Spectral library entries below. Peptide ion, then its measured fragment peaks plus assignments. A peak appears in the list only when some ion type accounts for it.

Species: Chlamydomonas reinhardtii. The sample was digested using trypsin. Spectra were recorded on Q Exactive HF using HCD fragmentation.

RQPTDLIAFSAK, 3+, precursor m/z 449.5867
MZ 120.081 INT 24 [immonium F] / MZ 129.102 INT 18 [y1-18] / MZ 130.086 INT 8 [y1-17] / MZ 147.113 INT 17 [y1]
MZ 157.133 INT 6 [int. IA-28] / MZ 185.129 INT 5 [int. IA] / MZ 191.117 INT 9 [int. AF-28] / MZ 200.139 INT 6 [y2-18]
MZ 218.150 INT 20 [y2] / MZ 219.113 INT 8 [int. AF] / MZ 233.133 INT 5 [b4-18^2] / MZ 268.140 INT 5 [b2-17]
MZ 285.167 INT 19 [b2] / MZ 288.134 INT 12 [int. AFS-18] / MZ 305.182 INT 29 [y3] / MZ 306.144 INT 9 [int. AFS]
MZ 452.250 INT 19 [y4] / MZ 523.287 INT 52 [y5] / MZ 598.294 INT 100 [b5] / MZ 636.372 INT 16 [y6]
MZ 711.378 INT 49 [b6]
Confidence: near certain

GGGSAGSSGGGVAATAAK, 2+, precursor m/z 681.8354
MZ 129.102 INT 37 [y1-18] / MZ 147.113 INT 26 [y1] / MZ 172.072 INT 23 [b3] / MZ 218.150 INT 29 [y2]
MZ 241.093 INT 39 [b4-18] / MZ 259.104 INT 41 [b4] / MZ 289.187 INT 27 [y3] / MZ 312.130 INT 53 [b5-18]
MZ 330.142 INT 24 [b5] / MZ 369.152 INT 26 [b6-18] / MZ 390.234 INT 58 [y4] / MZ 456.182 INT 21 [b7-18]
MZ 461.273 INT 40 [y5] / MZ 532.309 INT 47 [y6] / MZ 802.444 INT 78 [y10] / MZ 889.475 INT 82 [y11]
MZ 976.507 INT 44 [y12] / MZ 1033.528 INT 100 [y13] / MZ 1104.565 INT 22 [y14]
Confidence: near certain